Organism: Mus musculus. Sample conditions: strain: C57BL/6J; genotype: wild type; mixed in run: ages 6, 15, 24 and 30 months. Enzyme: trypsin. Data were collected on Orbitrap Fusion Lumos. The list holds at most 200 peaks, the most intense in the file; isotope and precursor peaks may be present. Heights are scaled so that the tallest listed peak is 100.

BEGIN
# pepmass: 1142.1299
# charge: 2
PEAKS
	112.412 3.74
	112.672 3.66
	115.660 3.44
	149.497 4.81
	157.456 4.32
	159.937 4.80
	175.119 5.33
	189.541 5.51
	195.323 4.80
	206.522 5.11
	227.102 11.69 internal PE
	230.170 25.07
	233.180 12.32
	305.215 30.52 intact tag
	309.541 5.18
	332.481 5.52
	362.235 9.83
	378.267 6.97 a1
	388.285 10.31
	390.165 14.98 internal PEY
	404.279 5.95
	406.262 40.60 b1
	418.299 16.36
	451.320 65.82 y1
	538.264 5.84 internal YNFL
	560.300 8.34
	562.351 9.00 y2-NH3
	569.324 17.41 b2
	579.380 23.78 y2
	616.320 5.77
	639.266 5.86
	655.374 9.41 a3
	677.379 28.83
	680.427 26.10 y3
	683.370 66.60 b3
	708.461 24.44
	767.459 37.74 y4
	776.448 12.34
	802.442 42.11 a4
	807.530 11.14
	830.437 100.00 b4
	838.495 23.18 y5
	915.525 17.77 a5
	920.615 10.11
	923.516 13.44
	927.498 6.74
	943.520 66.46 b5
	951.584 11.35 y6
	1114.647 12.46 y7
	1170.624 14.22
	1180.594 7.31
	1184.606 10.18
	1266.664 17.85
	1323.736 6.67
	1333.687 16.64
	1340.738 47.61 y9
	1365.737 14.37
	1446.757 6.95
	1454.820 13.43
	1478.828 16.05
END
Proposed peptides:
- [TMTpro]-TYNFLPEYLASTQK[TMTpro]	99%
Monoisotopic mass: 2282.2444 Da
Explained intensity: 64%
Cleavages seen: 12 of 13
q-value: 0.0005
Protein: Leukocyte elastase inhibitor A (Serpinb1a, Q9D154)
Taxon: Mus musculus
Precursor neutral mass: 2282.245 Da